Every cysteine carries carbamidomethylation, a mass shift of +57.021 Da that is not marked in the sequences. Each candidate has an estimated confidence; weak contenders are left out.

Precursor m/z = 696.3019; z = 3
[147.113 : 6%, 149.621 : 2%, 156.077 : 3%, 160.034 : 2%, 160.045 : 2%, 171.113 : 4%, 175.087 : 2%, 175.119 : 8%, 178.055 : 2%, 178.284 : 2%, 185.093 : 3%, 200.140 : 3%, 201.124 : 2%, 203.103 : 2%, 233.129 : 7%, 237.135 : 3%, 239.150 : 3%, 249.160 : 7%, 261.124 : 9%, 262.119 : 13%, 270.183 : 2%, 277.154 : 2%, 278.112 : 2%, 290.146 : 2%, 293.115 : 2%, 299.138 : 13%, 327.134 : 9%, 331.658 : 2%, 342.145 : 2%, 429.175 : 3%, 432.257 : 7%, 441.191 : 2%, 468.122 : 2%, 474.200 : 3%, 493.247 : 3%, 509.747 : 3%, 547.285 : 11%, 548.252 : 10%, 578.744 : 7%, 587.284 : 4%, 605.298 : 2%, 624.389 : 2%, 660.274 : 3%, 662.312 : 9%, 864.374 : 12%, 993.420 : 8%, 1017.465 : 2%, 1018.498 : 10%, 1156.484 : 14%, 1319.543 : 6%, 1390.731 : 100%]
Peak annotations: {"y1+": 175.119, "y3+": 432.257, "y4+": 547.285, "y5+": 662.312, "y5++": 331.658, "y7+": 864.374, "y8+": 993.420, "y9+": 1156.484, "y9++": 578.744, "y10+": 1319.543, "y10++": 660.274, "b5+": 605.298, "b4-H2O+": 474.200, "b5-H2O+": 587.284, "a2+": 203.103}
Match: ETFNLYYYESDN(deam)DKER (prob. 99%)
Theoretical neutral mass: 2085.8803 Da
Intensity explained: 28%
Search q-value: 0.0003
From protein: Ephrin type-A receptor 4 (EPHA4, P54764)
Protein positions: 120-135
Taxon: Homo sapiens
Neutral mass: 2085.884 Da
Order not fixed by the main ion series: E1-L5, S10-D11, K14-E15

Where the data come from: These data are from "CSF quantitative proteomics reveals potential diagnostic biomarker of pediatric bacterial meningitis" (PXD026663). Organism(s): Homo sapiens. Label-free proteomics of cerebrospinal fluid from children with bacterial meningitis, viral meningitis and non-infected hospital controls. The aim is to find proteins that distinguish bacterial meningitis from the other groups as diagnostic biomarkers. The sample: material: cerebrospinal fluid. Enzyme: trypsin. Instrument | Q Exactive. Fragment peaks have been charge-reduced to 1+ wherever their charge could be determined.